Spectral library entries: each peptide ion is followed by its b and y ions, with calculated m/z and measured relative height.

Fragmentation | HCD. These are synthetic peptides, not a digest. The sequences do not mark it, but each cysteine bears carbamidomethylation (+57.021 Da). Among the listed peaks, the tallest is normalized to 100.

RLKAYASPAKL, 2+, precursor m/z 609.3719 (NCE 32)
132.102[38] y1
260.197[45] y2
428.287[22] y4
444.259[19] b8++
479.777[20] b9++
515.319[13] y5
543.825[51] b10++
703.425[20] b6
790.457[73] b7
958.547[100] b9

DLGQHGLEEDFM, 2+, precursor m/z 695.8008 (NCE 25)
150.058[79] y1
229.118[17] b2
286.140[2] b3
297.127[70] y2
412.154[6] y3
414.198[1] b4
425.706[4] b8++
490.228[9] b9++
541.196[3] y4
547.741[61] b10++
551.257[7] b5
581.745[3] y10++
608.279[4] b6
621.275[17] b11++
670.239[2] y5
721.363[18] b7
850.405[27] b8
977.403[2] y8
979.448[25] b9
1094.475[100] b10
1162.483[8] y10
1241.543[37] b11

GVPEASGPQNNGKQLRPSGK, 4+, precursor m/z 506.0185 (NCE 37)
147.113[20] y1
157.097[31] b2
204.134[12] y2
291.166[8] y3
329.206[5] y6++
388.219[68] y4
393.235[14] y7++
457.283[14] y8++
475.264[79] y13+++
485.793[54] y9++
494.271[57] y14+++
523.281[30] y15+++
542.815[64] y10++
544.320[41] y5
546.961[17] y16+++
599.836[89] y11++
622.326[14] y18+++
655.348[83] y19+++
657.404[49] y6
663.865[28] y12++
712.392[70] y13++
740.903[78] y14++
784.419[81] y15++
785.463[100] y7
819.937[48] y16++
884.458[28] y17++
913.558[8] y8
970.579[26] y9
1084.622[12] y10
1198.665[14] y11

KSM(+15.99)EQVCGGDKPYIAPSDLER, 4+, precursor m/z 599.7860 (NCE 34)
175.119[34] y1
304.162[3] y2
310.639[3] b5++
358.682[55] y6++
394.201[6] y7++
417.246[20] y3
492.212[4] b4
532.273[14] y4
532.275[14] y9++
618.771[3] b11++
619.305[46] y5
620.271[25] b5
622.290[3] b17+++
644.848[3] y11++
716.357[100] y6
719.339[24] b6
748.829[12] b13++
759.383[7] y14++
787.394[21] y7
839.399[13] y15++
840.890[3] b15++
1063.542[4] y9
1108.440[6] b10
1160.595[15] y10